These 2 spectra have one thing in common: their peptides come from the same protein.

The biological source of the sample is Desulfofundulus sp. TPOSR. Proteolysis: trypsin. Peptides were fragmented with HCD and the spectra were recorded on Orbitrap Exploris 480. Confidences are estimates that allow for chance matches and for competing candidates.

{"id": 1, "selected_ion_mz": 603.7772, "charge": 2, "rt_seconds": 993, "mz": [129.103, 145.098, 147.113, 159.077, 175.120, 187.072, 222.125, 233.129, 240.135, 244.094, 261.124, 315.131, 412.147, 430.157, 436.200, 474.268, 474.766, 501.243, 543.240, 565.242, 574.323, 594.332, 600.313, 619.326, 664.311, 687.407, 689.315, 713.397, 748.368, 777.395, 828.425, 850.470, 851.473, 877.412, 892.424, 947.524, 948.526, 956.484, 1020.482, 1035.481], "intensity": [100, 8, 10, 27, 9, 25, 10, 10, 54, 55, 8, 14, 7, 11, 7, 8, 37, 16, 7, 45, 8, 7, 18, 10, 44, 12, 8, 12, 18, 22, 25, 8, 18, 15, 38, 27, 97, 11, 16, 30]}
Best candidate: DAGADLVEM[Oxidation]NR (confidence 99%)
Peak annotations: 159.077 a2 | 175.120 y1 | 187.072 b2 | 244.094 b3 | 315.131 b4 | 412.147 b5-H2O | 430.157 b5 | 436.200 y3 | 501.243 y4-CH4SO | 543.240 b6 | 565.242 y4 | 600.313 y5-CH4SO | 664.311 y5 | 713.397 y6-CH4SO | 777.395 y6 | 828.425 y7-CH4SO | 892.424 y7 | 956.484 y9-CH4SO | 1020.482 y9
Probable co-eluting peptide: EKPYIENAIK, charge 2, m/z 602.83; its peaks: 147.113 y1 | 574.323 y5 | 687.407 y6 | 850.470 y7 | 947.524 y8

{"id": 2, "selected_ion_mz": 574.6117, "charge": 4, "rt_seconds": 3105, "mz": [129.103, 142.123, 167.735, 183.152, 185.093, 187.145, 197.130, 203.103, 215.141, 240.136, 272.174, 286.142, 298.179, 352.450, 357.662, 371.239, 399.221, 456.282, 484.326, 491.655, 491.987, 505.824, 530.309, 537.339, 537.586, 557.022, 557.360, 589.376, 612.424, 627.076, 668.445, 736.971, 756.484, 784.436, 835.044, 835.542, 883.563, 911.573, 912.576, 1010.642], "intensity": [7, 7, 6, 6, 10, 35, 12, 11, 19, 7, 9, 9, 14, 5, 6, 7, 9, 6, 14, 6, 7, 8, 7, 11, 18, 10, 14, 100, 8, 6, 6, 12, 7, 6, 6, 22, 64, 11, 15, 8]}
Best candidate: LTTTLPPVHVIIVGLEKLVPR (confidence 99%)
Peak annotations: 185.093 internal TT-H2O | 187.145 a2 | 197.130 b2-H2O | 203.103 internal TT | 215.141 b2 | 272.174 y2 | 298.179 b3-H2O | 371.239 y3 | 399.221 b4-H2O | 456.282 y8^2+ | 484.326 y4 | 491.655 y13^3+ | 491.987 y13^3+ isotope | 505.824 y9^2+ | 530.309 b10^2+ | 557.022 y15^3+ | 557.360 y15^3+ isotope | 589.376 y16^3+ | 612.424 y5 | 627.076 y17^3+ | 668.445 y12^2+ | 736.971 y13^2+ | 835.044 y15^2+ | 883.563 y16^2+ | 911.573 y8 | 1010.642 y9

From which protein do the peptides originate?
Iron-sulfur cluster-binding protein (SAMN02745219_00336, A0A1M6B7J8, Desulfofundulus thermosubterraneus).

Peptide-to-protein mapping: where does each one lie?
LTTTLPPVHVIIVGLEKLVPR (222-242), DAGADLVEMNR (629-639).

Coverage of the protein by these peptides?
Coverage by residue: 32 of 718 (4%).